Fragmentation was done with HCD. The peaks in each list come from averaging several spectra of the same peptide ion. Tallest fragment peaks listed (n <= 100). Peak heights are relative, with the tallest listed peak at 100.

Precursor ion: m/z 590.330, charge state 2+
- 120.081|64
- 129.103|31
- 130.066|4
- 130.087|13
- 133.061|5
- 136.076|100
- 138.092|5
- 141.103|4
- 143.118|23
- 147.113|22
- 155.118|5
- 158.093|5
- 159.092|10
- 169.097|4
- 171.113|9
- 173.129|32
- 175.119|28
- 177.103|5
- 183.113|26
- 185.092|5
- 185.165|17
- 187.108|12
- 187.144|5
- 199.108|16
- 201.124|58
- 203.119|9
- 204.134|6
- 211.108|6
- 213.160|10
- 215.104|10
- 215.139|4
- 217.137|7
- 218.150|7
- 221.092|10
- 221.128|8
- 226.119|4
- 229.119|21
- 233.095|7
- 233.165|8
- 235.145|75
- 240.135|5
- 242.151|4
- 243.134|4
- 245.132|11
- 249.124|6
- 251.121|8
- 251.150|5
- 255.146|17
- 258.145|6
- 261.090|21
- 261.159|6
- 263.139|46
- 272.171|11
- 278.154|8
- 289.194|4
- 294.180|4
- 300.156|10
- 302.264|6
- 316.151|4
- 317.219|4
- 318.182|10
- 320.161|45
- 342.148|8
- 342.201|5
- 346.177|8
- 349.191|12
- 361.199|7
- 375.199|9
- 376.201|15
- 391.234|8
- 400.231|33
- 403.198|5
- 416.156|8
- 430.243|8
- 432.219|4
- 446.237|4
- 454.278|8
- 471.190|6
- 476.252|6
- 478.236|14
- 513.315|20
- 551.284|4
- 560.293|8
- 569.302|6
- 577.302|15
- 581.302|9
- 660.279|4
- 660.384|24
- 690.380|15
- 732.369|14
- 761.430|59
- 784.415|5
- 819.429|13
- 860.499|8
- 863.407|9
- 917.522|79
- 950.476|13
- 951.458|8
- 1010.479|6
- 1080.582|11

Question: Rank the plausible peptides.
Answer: VYGVTFLGAPR (99%)

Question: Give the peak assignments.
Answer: imm Y at 136.076; y9 at 917.522; a2 at 235.145; imm F at 120.081; y7 at 761.430; int(VT) at 201.124; b2 at 263.139; b3 at 320.161; y4 at 400.231; int(VT-CO) at 173.129; y1 at 175.119; int(VT-H2O) at 183.113; y6 at 660.384; int(LG-CO) at 143.118; y5 at 513.315; y2-NH3 at 255.146; y10 at 1080.582; y2 at 272.171; b2-H2O at 245.132; int(FLG) at 318.182; int(YG) at 221.092; int(LG) at 171.113; y8 at 860.499; int(TF-CO) at 221.128; int(FL-CO) at 233.165; int(TF) at 249.124; int(FL) at 261.159; int(GVT) at 258.145; int(GVT-H2O) at 240.135; y1-NH3 at 158.093; int(AP) at 169.097; int(LGA) at 242.151; int(AP-CO) at 141.103; int(GAP) at 226.119